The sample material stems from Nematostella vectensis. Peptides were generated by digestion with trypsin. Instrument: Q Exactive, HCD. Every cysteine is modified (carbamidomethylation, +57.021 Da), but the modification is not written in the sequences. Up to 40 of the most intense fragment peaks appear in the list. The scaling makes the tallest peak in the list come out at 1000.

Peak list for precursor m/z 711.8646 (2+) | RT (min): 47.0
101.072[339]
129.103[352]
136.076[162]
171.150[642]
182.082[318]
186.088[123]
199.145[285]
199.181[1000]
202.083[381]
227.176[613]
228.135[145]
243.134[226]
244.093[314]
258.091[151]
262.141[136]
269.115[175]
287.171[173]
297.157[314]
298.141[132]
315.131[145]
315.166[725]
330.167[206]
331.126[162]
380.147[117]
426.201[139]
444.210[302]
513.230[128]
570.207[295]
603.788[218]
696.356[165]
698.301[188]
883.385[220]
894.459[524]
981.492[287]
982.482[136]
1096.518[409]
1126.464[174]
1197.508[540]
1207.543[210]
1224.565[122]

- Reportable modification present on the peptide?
  No, nothing to report.

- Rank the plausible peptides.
  VVQDSPTGTYLDK
Est. probability: 0.99

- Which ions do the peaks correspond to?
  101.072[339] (imm(Q))
129.103[352] (y1-H2O)
136.076[162] (imm(Y))
171.150[642] (a2)
182.082[318] (?)
186.088[123] (?)
199.145[285] (b2)
199.181[1000] (?)
202.083[381] (?)
227.176[613] (?)
228.135[145] (?)
243.134[226] (?)
244.093[314] (?)
258.091[151] (?)
262.141[136] (y2)
269.115[175] (?)
287.171[173] (?)
297.157[314] (?)
298.141[132] (?)
315.131[145] (?)
315.166[725] (?)
330.167[206] (?)
331.126[162] (internal QDS)
380.147[117] (?)
426.201[139] (?)
444.210[302] (?)
513.230[128] (?)
570.207[295] (?)
603.788[218] (y11-H2O(2+))
696.356[165] (y6)
698.301[188] (?)
883.385[220] (?)
894.459[524] (y8)
981.492[287] (y9)
982.482[136] (?)
1096.518[409] (y10)
1126.464[174] (?)
1197.508[540] (?)
1207.543[210] (y11-NH3)
1224.565[122] (?)

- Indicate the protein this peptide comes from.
  Uncharacterized protein (NEMVEDRAFT_v1g247874, A7SX05), residues 112 to 124.